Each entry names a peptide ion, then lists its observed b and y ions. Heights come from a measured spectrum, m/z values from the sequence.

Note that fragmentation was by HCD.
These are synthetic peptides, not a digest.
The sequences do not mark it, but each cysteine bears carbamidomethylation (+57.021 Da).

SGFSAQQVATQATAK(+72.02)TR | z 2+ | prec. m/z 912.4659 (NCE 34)
145.061 26 b2
175.119 186 y1
276.167 83 y2
292.129 103 b3
379.161 47 b4
450.198 76 b5
476.283 94 y3
547.320 114 y4
578.257 76 b6
648.367 151 y5
706.315 62 b7
719.405 272 y6
805.384 36 b8
847.463 142 y7
948.511 438 y8
1019.548 999 y9
1118.616 467 y10
1246.675 456 y11
1374.734 183 y12
1445.771 61 y13
1532.803 30 y14

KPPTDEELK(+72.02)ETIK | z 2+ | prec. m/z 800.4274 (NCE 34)
147.113 202 y1
226.155 151 b2
260.197 120 y2
361.245 115 y3
399.187 36 b7(2+)
490.287 53 y4
539.282 35 b5
668.325 20 b6
687.854 142 y11(2+)
690.403 77 y5
727.375 63 b12(2+)
736.380 999 y12(2+)
803.487 52 y6
910.452 51 b8
932.530 54 y7
1061.573 76 y8
1110.568 36 b9
1176.599 88 y9
1239.610 67 b10
1277.647 114 y10
1340.658 28 b11
1374.700 460 y11
1471.753 101 y12

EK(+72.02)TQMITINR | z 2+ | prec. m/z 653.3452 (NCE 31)
175.119 999 y1
289.162 160 y2
330.166 297 b2
374.213 3 y6(2+)
402.202 68 b6(2+)
402.246 63 y3
431.214 72 b3
438.242 22 y7(2+)
503.294 376 y4
559.272 52 b4
588.824 9 y9(2+)
616.378 255 y5
690.313 14 b5
747.418 300 y6
875.477 217 y7
976.524 377 y8
1176.641 12 y9

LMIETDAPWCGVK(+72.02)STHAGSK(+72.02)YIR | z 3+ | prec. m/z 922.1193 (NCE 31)
175.119 344 y1
245.132 999 b2
288.203 77 y2
358.216 132 b3
451.266 80 y3
487.258 37 b4
651.382 50 y4
696.367 121 y11(2+)
703.333 31 b6
738.414 55 y5
745.902 13 y12(2+)
774.370 57 b7
774.412 72 y13(2+)
795.436 110 y6
830.889 24 b14(2+)
854.428 31 y14(2+)
866.473 160 y7
871.423 48 b8
949.942 27 b16(2+)
995.994 39 y16(2+)
1003.532 116 y8
1031.512 7 y17(2+)
1089.026 6 y18(2+)
1104.580 150 y9
1191.612 205 y10
1204.071 39 y20(2+)
1217.533 20 b10
1295.620 14 b22(2+)
1373.623 9 b12
1391.728 150 y11
1490.796 20 y12
1547.818 43 y13
1573.739 14 b13

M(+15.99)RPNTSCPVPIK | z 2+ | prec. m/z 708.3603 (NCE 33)
147.113 493 y1
260.197 158 y2
304.144 53 b2
357.250 999 y3
703.319 64 b6
1112.577 112 y10

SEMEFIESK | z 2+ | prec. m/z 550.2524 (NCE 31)
147.113 999 y1
217.082 692 b2
234.145 230 y2
348.122 36 b3
363.187 258 y3
442.215 50 y7(2+)
476.271 124 y4
477.165 26 b4
623.340 328 y5
737.317 3 b6
752.383 222 y6
883.423 480 y7
953.392 5 b8
1012.466 40 y8

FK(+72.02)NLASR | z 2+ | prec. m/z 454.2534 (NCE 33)
175.119 146 y1
262.151 81 y2
333.188 171 y3
348.192 119 b2
380.719 15 y6(2+)
446.272 167 y4
462.235 40 b3
560.315 999 y5
575.319 8 b4
760.431 338 y6

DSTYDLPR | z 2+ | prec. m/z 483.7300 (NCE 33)
175.119 999 y1
203.066 385 b2
272.172 148 y2
332.177 37 y5(2+)
385.256 347 y3
500.283 410 y4
663.346 354 y5
764.394 181 y6

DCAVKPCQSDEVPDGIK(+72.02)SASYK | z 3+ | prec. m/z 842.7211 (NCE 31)
147.113 128 y1
199.108 2 y3(2+)
310.176 64 y2
378.200 24 y6(2+)
397.208 100 y3
468.245 40 y4
523.723 11 b9(2+)
555.277 208 y5
569.293 729 y10(2+)
618.827 56 y11(2+)
740.862 6 y13(2+)
755.393 209 y6
784.378 1 y14(2+)
801.332 20 b14(2+)
868.477 3 y7
925.499 265 y8
1040.526 144 y9
1065.478 8 b19(2+)
1126.049 14 y20(2+)
1137.579 999 y10
1161.466 20 b10
1190.525 7 b21(2+)
1236.647 22 y11
1486.630 20 b13
1567.749 2 y14

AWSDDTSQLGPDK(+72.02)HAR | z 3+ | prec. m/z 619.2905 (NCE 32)
175.119 421 y1
192.111 20 y3(2+)
246.156 193 y2
258.124 818 b2
292.169 68 y4(2+)
383.215 959 y3
398.209 96 y6(2+)
426.720 113 y7(2+)
483.262 44 y8(2+)
547.291 38 y9(2+)
590.807 193 y10(2+)
641.331 74 y11(2+)
676.257 21 b6
698.358 424 y5
698.844 45 y12(2+)
756.358 55 y13(2+)
763.289 12 b7
795.411 392 y6
799.874 287 y14(2+)
852.432 999 y7
891.348 7 b8
892.914 21 y15(2+)
965.516 395 y8
1093.575 10 y9
1180.607 130 y10
1511.708 8 y13

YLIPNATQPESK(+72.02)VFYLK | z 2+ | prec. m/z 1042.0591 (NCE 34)
147.113 197 y1
260.197 224 y2
277.155 999 b2
423.260 159 y3
570.329 311 y4
669.397 126 y5
869.513 51 y6
956.545 89 y7
1182.641 790 y9
1310.699 61 y10
1411.747 45 y11
1482.784 35 y12
1596.827 40 y13
1693.880 83 y14